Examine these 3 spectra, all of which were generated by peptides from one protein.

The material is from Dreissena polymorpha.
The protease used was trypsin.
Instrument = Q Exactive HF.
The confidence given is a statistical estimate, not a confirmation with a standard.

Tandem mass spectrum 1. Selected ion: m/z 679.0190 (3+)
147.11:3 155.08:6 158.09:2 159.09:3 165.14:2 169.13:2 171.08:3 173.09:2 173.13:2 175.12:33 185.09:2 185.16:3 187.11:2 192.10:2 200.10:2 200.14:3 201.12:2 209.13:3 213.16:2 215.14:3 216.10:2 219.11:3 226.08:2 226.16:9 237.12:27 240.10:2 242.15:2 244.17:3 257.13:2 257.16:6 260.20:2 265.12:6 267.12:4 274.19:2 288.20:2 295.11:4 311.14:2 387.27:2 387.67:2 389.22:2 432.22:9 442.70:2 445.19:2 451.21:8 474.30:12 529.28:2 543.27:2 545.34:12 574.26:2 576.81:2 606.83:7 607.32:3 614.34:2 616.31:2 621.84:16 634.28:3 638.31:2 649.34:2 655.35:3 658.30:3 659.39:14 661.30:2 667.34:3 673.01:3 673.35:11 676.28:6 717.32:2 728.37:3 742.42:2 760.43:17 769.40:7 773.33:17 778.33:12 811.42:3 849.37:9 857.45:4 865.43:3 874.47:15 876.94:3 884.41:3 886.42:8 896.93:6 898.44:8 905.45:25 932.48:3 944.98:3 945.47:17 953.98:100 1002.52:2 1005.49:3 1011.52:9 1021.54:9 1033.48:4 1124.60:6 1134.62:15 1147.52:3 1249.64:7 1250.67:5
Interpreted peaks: int PG at 155.08; y1-NH3 at 158.09; int SI-CO at 173.13; y1 at 175.12; int IV-CO at 185.16; int SI at 201.12; b2-NH3 at 209.13; int IV at 213.16; int NT at 216.10; b2 at 226.16; y2-NH3 at 257.16; y2 at 274.19; y3 at 387.27; b8-NH3++ at 442.70; b8++ at 451.21; y4 at 474.30; int PGMTR at 543.27; y5 at 545.34; b11++ at 638.31; y6 at 659.39; parent-H2O+++ at 673.01; parent-NH3+++ at 673.35; y7-H2O at 742.42; y7 at 760.43; y14++ at 811.42; y8-NH3 at 857.45; y8 at 874.47; y15++ at 876.94; b8-NH3 at 884.41; y16-NH3++ at 896.93; y16++ at 905.45; y17-H2O++ at 944.98; y17-NH3++ at 945.47; y17++ at 953.98; y9 at 1021.54; y10 at 1134.62; y11 at 1249.64
Leading candidate: KPGMTRDDLFNTNASIVR - very high

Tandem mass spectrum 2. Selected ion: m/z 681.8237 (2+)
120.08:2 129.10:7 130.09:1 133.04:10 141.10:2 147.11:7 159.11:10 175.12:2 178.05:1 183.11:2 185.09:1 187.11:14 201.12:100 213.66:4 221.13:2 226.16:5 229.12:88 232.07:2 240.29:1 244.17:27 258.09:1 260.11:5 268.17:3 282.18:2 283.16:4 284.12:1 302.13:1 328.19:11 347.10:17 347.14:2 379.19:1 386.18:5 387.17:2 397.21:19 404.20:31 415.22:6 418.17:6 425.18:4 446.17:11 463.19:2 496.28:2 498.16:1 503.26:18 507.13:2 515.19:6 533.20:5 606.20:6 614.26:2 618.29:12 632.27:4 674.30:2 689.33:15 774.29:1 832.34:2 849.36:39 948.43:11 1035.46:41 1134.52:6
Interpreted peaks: y1-H2O at 129.10; y1-NH3 at 130.09; imm(C(cam)) at 133.04; y1 at 147.11; int VS-CO at 159.11; int VS at 187.11; a2 at 201.12; y2-H2O at 226.16; b2 at 229.12; int C(+57.02)A at 232.07; y2 at 244.17; int C(+57.02)P at 258.09; int VC(+57.02) at 260.11; b3 at 328.19; int C(+57.02)AD at 347.10; int SVC(+57.02) at 347.14; y3-H2O at 386.18; y3-NH3 at 387.17; b4-H2O at 397.21; y3 at 404.20; b4 at 415.22; int SVC(+57.02)A at 418.17; y7++ at 425.18; int VC(+57.02)AD at 446.17; b5-H2O at 496.28; y4 at 503.26; y5 at 618.29; y6 at 689.33; y7-NH3 at 832.34; y7 at 849.36; y8 at 948.43; y9 at 1035.46; y10 at 1134.52
Leading candidate: DLVSVC(+57.02)ADVC(+57.02)PK - very high

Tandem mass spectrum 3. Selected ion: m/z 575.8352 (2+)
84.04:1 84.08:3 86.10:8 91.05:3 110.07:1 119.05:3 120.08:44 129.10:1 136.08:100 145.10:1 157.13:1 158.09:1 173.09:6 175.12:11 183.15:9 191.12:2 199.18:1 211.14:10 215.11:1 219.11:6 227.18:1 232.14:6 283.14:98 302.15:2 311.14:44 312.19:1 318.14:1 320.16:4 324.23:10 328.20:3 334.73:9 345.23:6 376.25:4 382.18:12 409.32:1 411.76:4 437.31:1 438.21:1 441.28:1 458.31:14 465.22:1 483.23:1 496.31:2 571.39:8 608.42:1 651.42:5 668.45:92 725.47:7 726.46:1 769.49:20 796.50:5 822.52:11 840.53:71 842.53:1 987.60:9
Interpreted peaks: imm(L/I) at 86.10; imm(F) at 120.08; imm(Y) at 136.08; int AT-CO at 145.10; y1-NH3 at 158.09; int AT at 173.09; y1 at 175.12; int PI-CO at 183.15; int FA-CO at 191.12; int IL-CO at 199.18; int PI at 211.14; y2-NH3 at 215.11; int FA at 219.11; int IL at 227.18; y2 at 232.14; a2 at 283.14; int FAT-H2O at 302.15; b2 at 311.14; int FAT at 320.16; int PIL at 324.23; y3-NH3 at 328.20; y6++ at 334.73; y3 at 345.23; y7-H2O++ at 376.25; b3 at 382.18; y8-H2O++ at 411.76; int PILL at 437.31; y4-NH3 at 441.28; y4 at 458.31; b4-H2O at 465.22; b4 at 483.23; y5 at 571.39; y6-NH3 at 651.42; y6 at 668.45; y7 at 769.49; y8-H2O at 822.52; y8 at 840.53; y9 at 987.60
Leading candidate: YFATPILLGR - very high

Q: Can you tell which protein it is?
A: Malate dehydrogenase (DPMN_015917, A0A9D4S426).

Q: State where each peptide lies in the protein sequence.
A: KPGMTRDDLFNTNASIVR (105-122), DLVSVCADVCPK (123-134), YFATPILLGR (287-296).

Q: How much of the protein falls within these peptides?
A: Of 337 residues, they cover 40 (12%).